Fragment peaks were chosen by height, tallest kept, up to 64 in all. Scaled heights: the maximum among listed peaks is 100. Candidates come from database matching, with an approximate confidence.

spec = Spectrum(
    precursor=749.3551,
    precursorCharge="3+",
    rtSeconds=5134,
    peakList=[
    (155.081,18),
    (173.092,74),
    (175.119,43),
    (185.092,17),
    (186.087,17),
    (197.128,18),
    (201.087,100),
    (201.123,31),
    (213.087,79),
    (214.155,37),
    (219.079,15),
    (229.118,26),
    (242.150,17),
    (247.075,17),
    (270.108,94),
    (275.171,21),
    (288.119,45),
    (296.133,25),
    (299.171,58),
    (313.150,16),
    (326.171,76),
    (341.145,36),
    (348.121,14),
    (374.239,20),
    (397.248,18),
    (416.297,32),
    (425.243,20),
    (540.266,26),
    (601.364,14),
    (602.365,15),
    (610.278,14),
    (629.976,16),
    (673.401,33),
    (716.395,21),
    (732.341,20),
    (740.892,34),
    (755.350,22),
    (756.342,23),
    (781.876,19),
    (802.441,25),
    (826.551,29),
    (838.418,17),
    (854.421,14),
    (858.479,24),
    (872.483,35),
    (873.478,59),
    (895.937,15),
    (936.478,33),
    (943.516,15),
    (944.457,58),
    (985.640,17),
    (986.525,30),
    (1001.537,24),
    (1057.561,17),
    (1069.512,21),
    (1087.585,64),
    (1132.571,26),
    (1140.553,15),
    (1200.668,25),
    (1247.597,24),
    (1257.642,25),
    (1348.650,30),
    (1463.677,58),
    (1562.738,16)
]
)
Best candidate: AESAPDLVDTDMQAEAADKIR - 99%
Formula: C92H152N26O37S
Calculated monoisotopic mass: 2245.0532 Da
Precursor mass error: -4.3 ppm
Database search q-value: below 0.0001
Source protein: Serine protease, subtilase family (SPOA0205, Q5LL24)
Position in protein: 575-595
Species: Ruegeria pomeroyi
Neutral mass: 2245.043 Da
Stretches of unproven order: A1-E2, A17-D18, K19-I20
Peak labels: 173.09 -> a_2, 175.12 -> y_1, 185.09 -> int PD-CO, 201.09 -> b_2, 201.12 -> int DL-CO, 213.09 -> int PD, 219.08 -> int DM-CO, 229.12 -> int DL, 247.08 -> int DM, 270.11 -> b_3-H2O, 288.12 -> b_3, 326.17 -> int PDL, 341.15 -> b_4-H2O, 348.12 -> int TDM, 416.30 -> y_3, 540.27 -> int PDLVD, 602.37 -> y_5, 673.40 -> y_6, 732.34 -> y_13 2+, 781.88 -> y_14 2+, 802.44 -> y_7, 838.42 -> y_15 2+, 873.48 -> y_8, 895.94 -> y_16 2+, 944.46 -> y_17 2+, 1001.54 -> y_9, 1132.57 -> y_10, 1247.60 -> y_11, 1348.65 -> y_12, 1463.68 -> y_13, 1562.74 -> y_14

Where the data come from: The study covers Alteromonas macleodii and Ruegeria pomeroyi DSS-3. Recorded for this sample: strain: DSS-3; material: cells; medium: acetate. Peptides were generated by digestion with trypsin. Data acquired on Orbitrap Fusion.